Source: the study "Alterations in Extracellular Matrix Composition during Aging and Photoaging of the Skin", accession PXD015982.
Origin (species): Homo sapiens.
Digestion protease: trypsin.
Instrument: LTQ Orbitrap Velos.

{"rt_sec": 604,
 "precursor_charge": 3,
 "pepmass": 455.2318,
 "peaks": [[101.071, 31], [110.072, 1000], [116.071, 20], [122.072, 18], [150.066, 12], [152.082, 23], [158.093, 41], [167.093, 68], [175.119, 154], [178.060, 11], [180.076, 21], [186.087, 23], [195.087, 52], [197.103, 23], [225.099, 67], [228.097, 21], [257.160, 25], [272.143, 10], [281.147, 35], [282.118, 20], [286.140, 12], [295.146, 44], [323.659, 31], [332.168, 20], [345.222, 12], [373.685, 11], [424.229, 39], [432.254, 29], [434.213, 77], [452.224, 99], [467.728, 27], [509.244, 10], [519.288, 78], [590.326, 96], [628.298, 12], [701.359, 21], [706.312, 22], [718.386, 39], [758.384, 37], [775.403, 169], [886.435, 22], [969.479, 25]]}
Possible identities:
* HSGIGHGQASSAVR | very strong
Theoretical neutral mass: 1362.6753 Da | Precursor mass error: -1.2 ppm | Intensity explained: 89% | Source protein: Filaggrin (FLG, P20930) | Order not shown by the fragments: H1-S2, A12-V13
Peak identities: 101.071: immonium Q; 110.072: immonium H; 158.093: y1-NH3; 167.093: internal-GH-CO; 175.119: y1; 186.087: internal-GQ; 195.087: internal-GH; 197.103: a2; 225.099: b2; 257.160: y2-NH3; 282.118: b3; 286.140: b6-H2O^2; 295.146: b6^2; 323.659: b7^2; 345.222: y3; 424.229: a5; 432.254: y4; 434.213: b5-H2O; 452.224: b5; 519.288: y5; 590.326: y6; 628.298: b7-H2O; 701.359: y7-NH3; 718.386: y7; 758.384: y8-NH3; 775.403: y8; 969.479: y10